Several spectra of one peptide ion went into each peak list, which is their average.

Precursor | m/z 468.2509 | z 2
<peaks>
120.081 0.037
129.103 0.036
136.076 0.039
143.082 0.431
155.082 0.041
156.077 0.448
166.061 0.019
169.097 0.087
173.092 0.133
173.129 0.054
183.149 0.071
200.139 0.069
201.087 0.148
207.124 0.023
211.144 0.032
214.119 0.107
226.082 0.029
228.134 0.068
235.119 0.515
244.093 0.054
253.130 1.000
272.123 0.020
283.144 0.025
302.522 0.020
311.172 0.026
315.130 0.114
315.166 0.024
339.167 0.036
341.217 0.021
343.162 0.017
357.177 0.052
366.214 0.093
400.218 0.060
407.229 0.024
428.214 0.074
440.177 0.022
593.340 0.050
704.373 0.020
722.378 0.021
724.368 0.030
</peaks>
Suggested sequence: AAAENIIPH
Match probability: 99%
Other candidates: none
Chemical formula: C41H66N12O13
Calculated mass: 934.4872 Da
Matched intensity: 88%
Order not shown by the fragments: N5-I6
Fragment ions: y1 at 156.08; y2 at 253.13; y3 at 366.21; y5 at 593.34; y6 at 722.38; b2 at 143.08; b3 at 214.12; b4 at 343.16; y2-H2O at 235.12; y6-H2O at 704.37; b5-NH3 at 440.18; a4 at 315.17; internal AE-CO at 173.09; internal IP-CO at 183.15; internal NI-CO at 200.14; internal AE at 201.09; internal IP at 211.14; internal EN-H2O at 226.08; internal NI at 228.13; internal EN at 244.09; internal AAE at 272.12; internal AEN at 315.13; internal ENI-H2O at 339.17; internal NII at 341.22; internal ENI at 357.18; internal AENI at 428.21

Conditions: The specimen is from Escherichia coli. Fragment ions were generated by HCD.